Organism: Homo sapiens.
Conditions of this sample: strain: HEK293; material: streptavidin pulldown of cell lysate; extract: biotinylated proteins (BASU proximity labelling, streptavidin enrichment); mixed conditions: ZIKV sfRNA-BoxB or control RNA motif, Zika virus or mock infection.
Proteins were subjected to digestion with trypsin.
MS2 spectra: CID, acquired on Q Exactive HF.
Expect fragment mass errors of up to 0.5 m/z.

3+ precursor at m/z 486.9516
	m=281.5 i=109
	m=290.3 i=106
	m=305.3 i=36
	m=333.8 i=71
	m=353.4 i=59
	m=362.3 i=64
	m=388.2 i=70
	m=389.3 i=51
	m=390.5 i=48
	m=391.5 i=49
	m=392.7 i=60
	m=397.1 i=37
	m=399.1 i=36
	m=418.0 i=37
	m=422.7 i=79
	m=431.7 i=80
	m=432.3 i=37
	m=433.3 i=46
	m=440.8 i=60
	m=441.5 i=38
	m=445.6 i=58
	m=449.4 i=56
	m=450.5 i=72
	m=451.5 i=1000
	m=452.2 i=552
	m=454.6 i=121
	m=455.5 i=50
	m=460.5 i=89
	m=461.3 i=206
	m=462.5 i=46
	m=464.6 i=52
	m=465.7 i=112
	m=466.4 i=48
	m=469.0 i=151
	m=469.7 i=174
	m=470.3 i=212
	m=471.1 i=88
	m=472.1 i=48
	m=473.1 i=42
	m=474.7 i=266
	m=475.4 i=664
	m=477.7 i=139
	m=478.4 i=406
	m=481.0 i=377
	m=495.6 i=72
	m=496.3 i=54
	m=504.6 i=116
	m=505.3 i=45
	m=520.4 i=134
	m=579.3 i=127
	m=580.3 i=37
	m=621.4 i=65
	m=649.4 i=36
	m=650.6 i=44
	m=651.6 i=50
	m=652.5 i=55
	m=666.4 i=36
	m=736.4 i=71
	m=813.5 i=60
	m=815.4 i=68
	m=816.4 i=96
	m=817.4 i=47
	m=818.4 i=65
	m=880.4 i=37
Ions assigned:
451.5 y_1
579.3 y_2
290.3 y_2^2
666.4 y_3
362.3 y_4^2
470.3 y_6^2
520.4 b_2
621.4 b_3
736.4 b_4
880.4 b_6
461.3 y_6-H2O^2
431.7 b_6-H2O^2
481.0 parent-H2O^3
580.3 y_2 13C
Proposed sequence: SK(+304.21)TDGSQK(+304.21) (confidence 0.98)
Mods: a TMTpro tag on K2 and a TMTpro tag on K8 | Molecular formula: C49[13C]14H109N13[15N]4O21 | Theoretical neutral mass: 1457.8335 Da | Mass error: -0.4 ppm | Bonds covered: 6 of 7 | From protein: Matrin-3 (MATR3, P43243) | Neutral mass: 1457.833 Da | Residues whose order the peaks leave open: S1-K2